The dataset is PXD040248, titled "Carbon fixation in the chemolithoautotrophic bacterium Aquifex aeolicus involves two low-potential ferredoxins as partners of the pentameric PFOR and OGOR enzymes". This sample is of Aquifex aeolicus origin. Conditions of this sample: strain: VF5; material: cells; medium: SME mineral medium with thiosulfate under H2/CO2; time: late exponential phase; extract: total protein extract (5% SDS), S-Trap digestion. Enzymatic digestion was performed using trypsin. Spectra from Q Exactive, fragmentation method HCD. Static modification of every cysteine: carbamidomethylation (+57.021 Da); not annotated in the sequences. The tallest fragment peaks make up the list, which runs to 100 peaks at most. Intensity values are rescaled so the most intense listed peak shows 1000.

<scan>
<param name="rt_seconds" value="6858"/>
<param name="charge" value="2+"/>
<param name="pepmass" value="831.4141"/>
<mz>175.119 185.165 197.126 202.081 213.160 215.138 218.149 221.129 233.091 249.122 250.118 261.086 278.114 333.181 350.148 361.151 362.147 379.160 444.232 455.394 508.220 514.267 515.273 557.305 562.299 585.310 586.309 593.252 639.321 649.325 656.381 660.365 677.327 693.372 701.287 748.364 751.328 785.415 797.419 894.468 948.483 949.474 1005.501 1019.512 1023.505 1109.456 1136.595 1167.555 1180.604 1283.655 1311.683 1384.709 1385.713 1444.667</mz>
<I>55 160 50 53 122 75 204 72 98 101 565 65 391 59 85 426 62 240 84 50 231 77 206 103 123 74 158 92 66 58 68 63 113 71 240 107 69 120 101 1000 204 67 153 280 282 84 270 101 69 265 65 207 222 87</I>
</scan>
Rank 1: NYTFLEPHDVLDAK
Estimated confidence: 99%
Chemical formula: C76H112N18O24
Monoisotopic mass: 1660.8097 Da
Precursor error: +2.4 ppm
Matched intensity: 67%
Cleavages seen: 9 of 13
Protein match: 3-phosphoshikimate 1-carboxyvinyltransferase (aroA, O67494)
Position in protein: 75-88
Species: Aquifex aeolicus
Observed mass: 1660.814 Da
Order taken from the database: N1-Y2, D9-L11, A13-K14
Identified fragments: y8 894.47 | a2 250.12 | b3-H2O 361.15 | b2 278.11 | y9 1023.51 | y10 1136.60 | y11 1283.66 | b3 379.16 | b4-H2O 508.22 | y12 iso1 1385.71 | y12 1384.71 | y2 218.15 | int(VL-CO) 185.17 | y9-H2O 1005.50 | int(PHDVL) 562.30 | int(VL) 213.16 | int(PHDVLD) 677.33 | y7 797.42 | int(TF) 249.12 | b12 1444.67 | int(PHD) 350.15 | int(TF-CO) 221.13 | b6-NH3 751.33 | b5 639.32 | b2-NH3 261.09 | y6 660.37 | y3 333.18